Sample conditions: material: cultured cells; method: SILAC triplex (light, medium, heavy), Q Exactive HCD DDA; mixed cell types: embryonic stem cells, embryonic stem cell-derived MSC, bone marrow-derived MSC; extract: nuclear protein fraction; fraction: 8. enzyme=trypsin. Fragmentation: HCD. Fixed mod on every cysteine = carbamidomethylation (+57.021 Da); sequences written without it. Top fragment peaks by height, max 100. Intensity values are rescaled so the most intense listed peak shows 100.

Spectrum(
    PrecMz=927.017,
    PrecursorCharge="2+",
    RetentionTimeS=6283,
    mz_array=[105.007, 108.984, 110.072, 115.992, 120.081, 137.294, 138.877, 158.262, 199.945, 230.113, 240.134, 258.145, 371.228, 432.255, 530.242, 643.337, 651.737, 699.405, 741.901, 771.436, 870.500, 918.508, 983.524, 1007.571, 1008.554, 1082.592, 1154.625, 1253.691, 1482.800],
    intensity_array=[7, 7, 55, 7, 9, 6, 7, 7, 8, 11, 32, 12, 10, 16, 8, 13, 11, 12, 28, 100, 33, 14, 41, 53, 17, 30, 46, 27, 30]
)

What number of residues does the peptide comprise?
16 amino acid residues.

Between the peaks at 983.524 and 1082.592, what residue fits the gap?
Gap 99.068: valine (V), residue mass 99.068.

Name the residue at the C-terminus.
K = lysine.

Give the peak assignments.
y6 771.44
imm(H) 110.07
y8 1007.57
y9 1154.63
b9 983.52
y7 870.50
b3-H2O 240.13
y12 1482.80
b10 1082.59
y12^2 741.90
y10 1253.69
y3 432.26
parent-NH3^2 918.51
b7 699.41
b3 258.15
int(TQ) 230.11
b4 371.23
imm(F) 120.08

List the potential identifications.
1. ASVITQVFHVPLEERK [99%]

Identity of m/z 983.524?
Peak at m/z 983.524, assigned b9: the first 9 residues (ASVITQVFH), charge 1+.

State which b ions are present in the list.
b3, b4, b7, b9 and b10.

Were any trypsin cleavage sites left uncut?
1 left uncut: after R15.